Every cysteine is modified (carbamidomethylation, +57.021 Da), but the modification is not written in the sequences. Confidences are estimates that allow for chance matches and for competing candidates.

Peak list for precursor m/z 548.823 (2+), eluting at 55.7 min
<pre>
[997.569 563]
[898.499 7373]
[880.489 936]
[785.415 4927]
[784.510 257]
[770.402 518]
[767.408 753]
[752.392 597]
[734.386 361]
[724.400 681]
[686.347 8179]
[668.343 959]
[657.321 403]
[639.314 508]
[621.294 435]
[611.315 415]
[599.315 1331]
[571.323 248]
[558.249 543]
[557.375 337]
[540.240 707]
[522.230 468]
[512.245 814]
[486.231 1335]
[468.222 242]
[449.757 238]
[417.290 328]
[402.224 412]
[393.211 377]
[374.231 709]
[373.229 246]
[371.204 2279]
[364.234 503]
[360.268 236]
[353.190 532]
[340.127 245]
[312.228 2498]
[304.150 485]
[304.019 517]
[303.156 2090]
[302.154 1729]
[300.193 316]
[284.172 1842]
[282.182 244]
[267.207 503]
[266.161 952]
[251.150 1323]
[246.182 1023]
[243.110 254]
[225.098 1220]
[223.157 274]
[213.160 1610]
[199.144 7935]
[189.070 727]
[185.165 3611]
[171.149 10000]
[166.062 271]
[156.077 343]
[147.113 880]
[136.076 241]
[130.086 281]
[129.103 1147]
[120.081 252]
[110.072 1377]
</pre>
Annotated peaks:
  171.15 a2
  686.35 y6
  199.14 b2
  898.50 y8
  785.42 y7
  185.17 internal-VL-CO
  312.23 b3
  371.20 y3
  284.17 y2
  213.16 internal-VL
  110.07 immonium H
  486.23 y4
  599.32 y5
  225.10 internal-SH
  129.10 y1-H2O
  668.34 y6-H2O
  266.16 y2-H2O
  880.49 y8-H2O
  147.11 y1
  767.41 y7-H2O
  997.57 y9
  353.19 y3-H2O
  393.21 y7 2+
  300.19 internal-LVS
  130.09 y1-NH3
  340.13 internal-DSH
  282.18 internal-LVS-H2O
  468.22 y4-H2O
  449.76 y8 2+
First choice: VVLVSLDSHK, 99%
Modifications: none
Chemical formula: C49H85N13O15
Calculated monoisotopic mass: 1095.6288 Da
Backbone bonds with an ion: 9 of 9
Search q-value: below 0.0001
Protein: DJ-1 family protein (HCBAA847_1032, A0AAI8MM67)
Order not fixed by the main ion series: none

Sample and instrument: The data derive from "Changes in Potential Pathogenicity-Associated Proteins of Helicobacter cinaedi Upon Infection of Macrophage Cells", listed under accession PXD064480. Sampled organism(s): Helicobacter cinaedi CCUG 18818 = ATCC BAA-847. The sample: strain: ATCC BAA-847. The sample was digested using trypsin. The experiment used Q Exactive HF as its mass spectrometer.